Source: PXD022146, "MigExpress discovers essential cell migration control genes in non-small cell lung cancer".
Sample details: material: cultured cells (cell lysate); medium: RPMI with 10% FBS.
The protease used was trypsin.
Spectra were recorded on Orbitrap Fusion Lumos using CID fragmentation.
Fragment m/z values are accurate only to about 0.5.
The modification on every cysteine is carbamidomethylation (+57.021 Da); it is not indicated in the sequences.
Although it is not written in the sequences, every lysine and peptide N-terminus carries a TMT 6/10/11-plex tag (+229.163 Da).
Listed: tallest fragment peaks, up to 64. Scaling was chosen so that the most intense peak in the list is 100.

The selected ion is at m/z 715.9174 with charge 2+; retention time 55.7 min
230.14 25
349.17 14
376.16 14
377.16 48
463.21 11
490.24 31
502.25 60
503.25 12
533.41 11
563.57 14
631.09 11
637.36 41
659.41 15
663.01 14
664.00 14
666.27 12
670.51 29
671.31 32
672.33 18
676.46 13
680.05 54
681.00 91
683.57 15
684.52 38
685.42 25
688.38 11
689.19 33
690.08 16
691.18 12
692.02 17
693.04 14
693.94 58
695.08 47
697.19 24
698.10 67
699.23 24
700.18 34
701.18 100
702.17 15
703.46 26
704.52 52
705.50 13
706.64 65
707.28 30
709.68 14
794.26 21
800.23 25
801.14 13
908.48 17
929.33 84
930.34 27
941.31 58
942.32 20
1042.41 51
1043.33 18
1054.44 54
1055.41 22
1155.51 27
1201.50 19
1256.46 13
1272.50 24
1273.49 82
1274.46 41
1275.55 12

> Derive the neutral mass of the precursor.
It is 1429.820 Da, since (m/z − 1.00728) × 2 gives that value.

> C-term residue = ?
Arginine, symbol R.

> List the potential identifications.
FIFYELLTR
Probability correct: 99%

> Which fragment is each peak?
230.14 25 ?
349.17 14 a(1)
376.16 14 ?
377.16 48 b(1)
463.21 11 ?
490.24 31 b(2)
502.25 60 y(4)
503.25 12 y(4)+i
533.41 11 ?
563.57 14 ?
631.09 11 y(5)
637.36 41 b(3)
659.41 15 ?
663.01 14 ?
664.00 14 ?
666.27 12 ?
670.51 29 ?
671.31 32 ?
672.33 18 ?
676.46 13 ?
680.05 54 ?
681.00 91 ?
683.57 15 ?
684.52 38 ?
685.42 25 ?
688.38 11 ?
689.19 33 ?
690.08 16 ?
691.18 12 ?
692.02 17 ?
693.04 14 ?
693.94 58 ?
695.08 47 ?
697.19 24 ?
698.10 67 ?
699.23 24 ?
700.18 34 ?
701.18 100 ?
702.17 15 ?
703.46 26 ?
704.52 52 ?
705.50 13 ?
706.64 65 parent-H2O²⁺
707.28 30 ?
709.68 14 ?
794.26 21 y(6)
800.23 25 b(4)
801.14 13 b(4)+i
908.48 17 ?
929.33 84 b(5)
930.34 27 b(5)+i
941.31 58 y(7)
942.32 20 y(7)+i
1042.41 51 b(6)
1043.33 18 b(6)+i
1054.44 54 y(8)
1055.41 22 y(8)+i
1155.51 27 b(7)
1201.50 19 ?
1256.46 13 b(8)
1272.50 24 ?
1273.49 82 ?
1274.46 41 ?
1275.55 12 ?

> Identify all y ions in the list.
y4, y5, y6, y7 and y8.

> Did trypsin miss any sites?
There are none.

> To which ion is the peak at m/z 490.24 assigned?
m/z: 490.24 | Ion: b(2) | Description: the first 2 residues (FI), charge 1+

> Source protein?
Dual specificity calcium/calmodulin-dependent 3',5'-cyclic nucleotide phosphodiesterase 1C (PDE1C, Q14123), residues 187 to 195.